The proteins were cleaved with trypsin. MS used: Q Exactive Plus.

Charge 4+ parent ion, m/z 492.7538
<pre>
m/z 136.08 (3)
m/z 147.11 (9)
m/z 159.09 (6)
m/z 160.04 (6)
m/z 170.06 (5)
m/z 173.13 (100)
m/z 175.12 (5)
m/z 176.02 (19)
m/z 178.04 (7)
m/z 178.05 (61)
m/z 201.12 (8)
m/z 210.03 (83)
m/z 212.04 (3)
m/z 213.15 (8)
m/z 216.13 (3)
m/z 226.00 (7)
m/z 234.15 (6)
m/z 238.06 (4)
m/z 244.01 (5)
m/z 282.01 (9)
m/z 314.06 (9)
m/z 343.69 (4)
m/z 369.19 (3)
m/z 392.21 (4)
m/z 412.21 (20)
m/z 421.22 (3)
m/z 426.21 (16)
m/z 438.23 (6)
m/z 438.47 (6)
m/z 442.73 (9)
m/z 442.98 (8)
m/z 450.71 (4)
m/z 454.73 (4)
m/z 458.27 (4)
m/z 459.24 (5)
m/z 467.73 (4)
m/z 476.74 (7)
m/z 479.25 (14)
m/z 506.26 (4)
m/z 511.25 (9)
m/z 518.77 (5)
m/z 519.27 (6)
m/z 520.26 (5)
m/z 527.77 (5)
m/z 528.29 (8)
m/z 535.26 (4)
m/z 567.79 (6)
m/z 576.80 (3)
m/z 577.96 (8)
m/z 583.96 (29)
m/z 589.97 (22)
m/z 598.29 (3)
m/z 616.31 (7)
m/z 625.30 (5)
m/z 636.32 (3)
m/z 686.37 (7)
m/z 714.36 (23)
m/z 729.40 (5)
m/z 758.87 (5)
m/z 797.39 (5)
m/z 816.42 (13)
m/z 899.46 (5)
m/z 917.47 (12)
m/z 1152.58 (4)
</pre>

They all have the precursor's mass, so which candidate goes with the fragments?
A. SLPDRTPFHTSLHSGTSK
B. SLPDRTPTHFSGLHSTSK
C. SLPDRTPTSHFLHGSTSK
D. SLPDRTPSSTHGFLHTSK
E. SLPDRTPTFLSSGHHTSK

Candidate A. Ion matches (b and y): 15 for A, 9 for B, 8 for C, 5 for D and 5 for E.

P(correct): 99%
Annotation: y1 at 147.11; a2 at 173.13; b2 at 201.12; y2-H2O at 216.13; y2 at 234.15; internal PDR at 369.19; y4 at 392.21; y16 4+ at 442.73; y16 4+ 13C at 442.98; y9 2+ at 459.24; y5 at 479.25; y10-H2O 2+ at 518.77; y14 3+ at 519.27; y10 2+ at 527.77; b10-H2O 2+ at 567.79; b10 2+ at 576.80; y16 3+ at 589.97; y6-H2O at 598.29; y6 at 616.31; internal PDRTPF at 714.36; y7 at 729.40; y8 at 816.42; y9-H2O at 899.46; y9 at 917.47; b10 at 1152.58